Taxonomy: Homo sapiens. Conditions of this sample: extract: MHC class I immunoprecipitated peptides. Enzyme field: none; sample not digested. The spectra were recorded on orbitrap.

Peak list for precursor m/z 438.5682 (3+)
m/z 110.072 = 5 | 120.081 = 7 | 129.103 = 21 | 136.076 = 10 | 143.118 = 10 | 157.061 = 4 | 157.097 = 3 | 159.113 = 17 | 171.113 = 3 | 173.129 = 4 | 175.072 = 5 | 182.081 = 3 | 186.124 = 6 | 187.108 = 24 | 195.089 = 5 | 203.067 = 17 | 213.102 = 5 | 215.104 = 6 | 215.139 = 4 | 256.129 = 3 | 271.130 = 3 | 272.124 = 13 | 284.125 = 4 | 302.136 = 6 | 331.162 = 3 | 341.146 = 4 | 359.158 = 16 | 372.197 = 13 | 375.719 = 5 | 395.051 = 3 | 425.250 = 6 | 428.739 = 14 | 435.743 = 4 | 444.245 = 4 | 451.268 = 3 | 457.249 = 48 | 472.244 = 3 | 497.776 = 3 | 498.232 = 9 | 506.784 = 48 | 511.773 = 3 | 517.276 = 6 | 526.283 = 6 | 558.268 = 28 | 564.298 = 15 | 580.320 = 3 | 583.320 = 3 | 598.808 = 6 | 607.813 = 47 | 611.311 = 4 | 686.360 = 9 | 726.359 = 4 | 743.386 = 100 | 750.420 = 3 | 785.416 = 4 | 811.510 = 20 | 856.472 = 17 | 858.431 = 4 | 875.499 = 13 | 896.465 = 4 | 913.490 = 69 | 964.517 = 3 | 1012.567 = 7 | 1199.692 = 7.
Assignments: 182.081 (y1), 558.268 (y4), 686.360 (y5), 743.386 (y6), 372.197 (y6^2), 856.472 (y7), 428.739 (y7^2), 913.490 (y8), 457.249 (y8^2), 1012.567 (y9), 506.784 (y9^2), 564.298 (y10^2), 607.813 (y11^2), 187.108 (b2), 302.136 (b3), 726.359 (y6-NH3), 896.465 (y8-NH3), 598.808 (y11-H2O^2), 284.125 (b3-H2O), 159.113 (a2), 129.103 (int. VG-CO), 143.118 (int. GL-CO), 157.097 (int. VG), 171.113 (int. GL), 175.072 (int. SD-CO), 186.124 (int. GK), 203.067 (int. SD), 215.104 (int. DV), 272.124 (int. DVG), 359.158 (int. SDVG), 136.076 (imm. Y)
Suggested sequence: VSDVGLGKGRYY
How sure: 0.99
Mods: none; Elemental formula: C59H92N16O18; Calculated monoisotopic mass: 1312.6776 Da; Precursor mass error: +4.0 ppm; Intensity explained: 78%; Cleavages seen: 9 of 11; Taxon: Homo sapiens; Neutral mass: 1312.683 Da